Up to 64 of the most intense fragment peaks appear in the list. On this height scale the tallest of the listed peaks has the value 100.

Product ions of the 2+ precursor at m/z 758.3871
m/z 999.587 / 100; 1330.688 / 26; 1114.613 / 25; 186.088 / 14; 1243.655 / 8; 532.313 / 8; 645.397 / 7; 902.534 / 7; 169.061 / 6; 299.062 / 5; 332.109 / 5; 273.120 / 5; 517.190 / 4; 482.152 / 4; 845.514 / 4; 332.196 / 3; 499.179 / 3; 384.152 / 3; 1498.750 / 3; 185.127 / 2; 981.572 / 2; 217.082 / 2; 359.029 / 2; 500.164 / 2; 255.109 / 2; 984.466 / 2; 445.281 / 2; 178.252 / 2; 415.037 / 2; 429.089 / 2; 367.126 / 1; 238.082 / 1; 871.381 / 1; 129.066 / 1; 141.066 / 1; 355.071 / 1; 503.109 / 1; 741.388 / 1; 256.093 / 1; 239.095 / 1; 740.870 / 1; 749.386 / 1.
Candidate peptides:
1. GQSEDPGSLLSLFR(+10) | confident, 99%
Modified residues: a heavy SILAC label on R14
Calculated monoisotopic mass: 1514.7604 Da
Bond coverage: 11 of 13
Protein match: Amino acid transporter heavy chain SLC3A2 (SLC3A2, P08195)
Neutral mass: 1514.760 Da
Order not fixed by the main ion series: G1-Q2, S8-L9
Explained peaks: b2-NH3 (169.061), y1 (185.127), b2 (186.088), SE internal (217.082), b3-H2O (255.109), b3-NH3 (256.093), b3 (273.120), SED internal (332.109), y2 (332.196), b4-H2O (384.152), y3 (445.281), b5-H2O (499.179), b5-NH3 (500.164), b5 (517.190), y4 (532.313), y5 (645.397), precursor-H2O(2+) (749.386), y7 (845.514), b9 (871.381), y8 (902.534), y9-H2O (981.572), b10 (984.466), y9 (999.587), y10 (1114.613), y11 (1243.655), y12 (1330.688)

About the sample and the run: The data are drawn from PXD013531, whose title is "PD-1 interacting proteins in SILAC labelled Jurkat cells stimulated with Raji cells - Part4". This one is from Homo sapiens. Jurkat-PD-1-OST cells mixed with SILAC heavy (Lys8/Arg10) Raji cells plus SEE, lysed in n-dodecyl-β-maltoside, Strep-Tactin affinity purification, trypsin digestion; Orbitrap Fusion Lumos HCD data-dependent acquisition. Experimental condition: strain: Jurkat T cells with heavy-labelled Raji B cells; material: PD-1-OST affinity-purified complexes from cell lysate; extract: Strep-Tactin affinity purification. Proteolytic enzyme: trypsin. Measured on Orbitrap Fusion Lumos. Multiply charged fragments may be listed at their singly charged m/z, since the data were charge-deconvoluted.